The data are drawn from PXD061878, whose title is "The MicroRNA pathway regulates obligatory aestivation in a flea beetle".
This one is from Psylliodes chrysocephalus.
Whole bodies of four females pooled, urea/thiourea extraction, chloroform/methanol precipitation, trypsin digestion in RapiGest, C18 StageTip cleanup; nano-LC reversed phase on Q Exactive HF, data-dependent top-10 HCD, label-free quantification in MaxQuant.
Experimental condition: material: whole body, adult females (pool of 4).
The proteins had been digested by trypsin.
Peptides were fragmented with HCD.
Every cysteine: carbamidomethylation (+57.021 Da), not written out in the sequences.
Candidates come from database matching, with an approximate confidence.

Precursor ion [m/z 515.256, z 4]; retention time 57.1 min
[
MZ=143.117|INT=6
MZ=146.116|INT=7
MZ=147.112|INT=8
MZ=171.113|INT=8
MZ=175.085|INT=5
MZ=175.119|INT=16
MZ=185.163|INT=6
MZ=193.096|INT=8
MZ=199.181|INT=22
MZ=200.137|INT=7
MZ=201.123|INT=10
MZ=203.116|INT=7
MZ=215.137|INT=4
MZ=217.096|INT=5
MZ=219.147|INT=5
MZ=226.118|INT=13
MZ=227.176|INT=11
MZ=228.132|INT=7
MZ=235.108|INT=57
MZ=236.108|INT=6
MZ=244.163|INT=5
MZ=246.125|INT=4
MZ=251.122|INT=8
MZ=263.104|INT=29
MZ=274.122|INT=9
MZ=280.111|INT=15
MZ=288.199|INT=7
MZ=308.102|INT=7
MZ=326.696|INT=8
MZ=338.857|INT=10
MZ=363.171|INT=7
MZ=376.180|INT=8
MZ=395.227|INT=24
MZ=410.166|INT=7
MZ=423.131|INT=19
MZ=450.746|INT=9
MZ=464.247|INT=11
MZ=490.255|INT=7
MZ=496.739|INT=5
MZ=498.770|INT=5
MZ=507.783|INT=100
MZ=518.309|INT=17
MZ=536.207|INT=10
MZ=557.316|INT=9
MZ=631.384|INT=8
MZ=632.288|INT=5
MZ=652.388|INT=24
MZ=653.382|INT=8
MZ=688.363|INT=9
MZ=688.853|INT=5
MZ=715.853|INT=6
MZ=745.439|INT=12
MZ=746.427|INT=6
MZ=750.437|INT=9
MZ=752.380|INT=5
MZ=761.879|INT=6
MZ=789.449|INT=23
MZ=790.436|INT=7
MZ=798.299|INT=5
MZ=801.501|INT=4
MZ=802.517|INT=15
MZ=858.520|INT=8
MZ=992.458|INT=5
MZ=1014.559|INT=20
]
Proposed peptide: DFICFDFVPQHHNIIR
Assignment confidence: 0.99
Bonds covered: 11 of 15; Protein: Uncharacterized protein (PSYICH_LOCUS409, A0A9P0CEU0); Position in protein: 344-359; Taxon: Psylliodes chrysocephalus; Stretches of unproven order: D1-F2, P9-Q10, H12-I14
Identified fragments: {"175.119": "y(1)", "288.199": "y(2)", "652.388": "y(5)", "326.696": "y(5)++", "789.449": "y(6)", "395.227": "y(6)++", "1014.559": "y(8)", "507.783": "y(8)++", "338.857": "y(8)+++", "557.316": "y(9)++", "688.363": "y(11)++", "263.104": "b(2)", "376.180": "b(3)", "536.207": "b(4)", "798.299": "b(6)", "450.746": "y(7)-NH3++", "235.108": "a(2)", "199.181": "II-CO internal", "200.137": "NI-CO internal", "226.118": "PQ internal", "227.176": "II internal", "228.132": "NI internal", "246.125": "IC-CO internal", "274.122": "IC internal", "423.131": "CFD internal"}